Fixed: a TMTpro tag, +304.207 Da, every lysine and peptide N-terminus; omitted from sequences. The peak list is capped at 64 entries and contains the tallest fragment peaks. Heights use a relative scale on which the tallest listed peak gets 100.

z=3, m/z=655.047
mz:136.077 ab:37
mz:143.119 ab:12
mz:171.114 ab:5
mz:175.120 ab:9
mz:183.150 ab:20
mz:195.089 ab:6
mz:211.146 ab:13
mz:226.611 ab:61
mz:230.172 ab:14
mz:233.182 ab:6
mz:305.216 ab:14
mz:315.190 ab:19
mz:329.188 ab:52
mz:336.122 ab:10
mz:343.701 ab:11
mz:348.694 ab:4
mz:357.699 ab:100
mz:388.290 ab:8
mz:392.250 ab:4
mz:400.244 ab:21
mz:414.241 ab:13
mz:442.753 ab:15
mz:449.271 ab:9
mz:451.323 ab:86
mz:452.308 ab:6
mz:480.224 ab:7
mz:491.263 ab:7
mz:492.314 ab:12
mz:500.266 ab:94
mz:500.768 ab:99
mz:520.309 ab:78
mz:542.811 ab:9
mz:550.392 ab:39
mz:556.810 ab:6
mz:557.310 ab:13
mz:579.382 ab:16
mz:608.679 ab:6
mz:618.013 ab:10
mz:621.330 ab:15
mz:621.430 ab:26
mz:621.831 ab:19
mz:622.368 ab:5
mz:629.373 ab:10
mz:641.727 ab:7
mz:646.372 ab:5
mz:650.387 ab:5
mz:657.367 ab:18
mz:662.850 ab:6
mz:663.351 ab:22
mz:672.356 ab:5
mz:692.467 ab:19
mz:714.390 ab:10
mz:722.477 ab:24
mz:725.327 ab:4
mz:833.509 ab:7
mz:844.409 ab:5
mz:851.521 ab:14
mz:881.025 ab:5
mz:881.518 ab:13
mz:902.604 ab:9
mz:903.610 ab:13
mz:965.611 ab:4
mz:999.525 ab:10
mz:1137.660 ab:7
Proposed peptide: SGAHGIGDIETAVK
ID confidence: secure
Modifications: only the fixed ones
Formula: C73[13C]14H145N19[15N]4O27
Theoretical neutral mass: 1962.1031 Da
Intensity explained: 66%
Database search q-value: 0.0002
Species: Mus musculus
Observed mass: 1962.119 Da
Stretches of unproven order: none
Assigned peaks:
int(GI-28): 143.119
int(GI): 171.114
int(HG): 195.089
tag ion: 305.216
b4(2+): 329.188
b5-18(2+): 348.694
b5(2+): 357.699
b1: 392.250
b6(2+): 414.241
b7(2+): 442.753
b2: 449.271
y1: 451.323
b8-18(2+): 491.263
a3: 492.314
b8(2+): 500.266
b8(2+)+i: 500.768
b3: 520.309
y2: 550.392
b9(2+): 556.810
b10(2+): 621.330
y3: 621.430
b10(2+)+i: 621.831
a4: 629.373
b4: 657.367
b11-18(2+): 662.850
b5: 714.390
y4: 722.477
y5-18: 833.509
y5: 851.521
b8: 999.525

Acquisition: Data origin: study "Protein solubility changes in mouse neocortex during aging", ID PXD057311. Sample organism: Mus musculus. Neocortex tissue fractions run on short gels, in-gel trypsin digestion, TMT 18-plex labelling, pooling, basic pH reverse phase fractionation, nano C18 LC-MS/MS (90 min gradient) in data-dependent HCD mode on an Orbitrap. The proteins had been digested by trypsin. The fragmentation method was HCD, and the measurements were made on Orbitrap Exploris 480.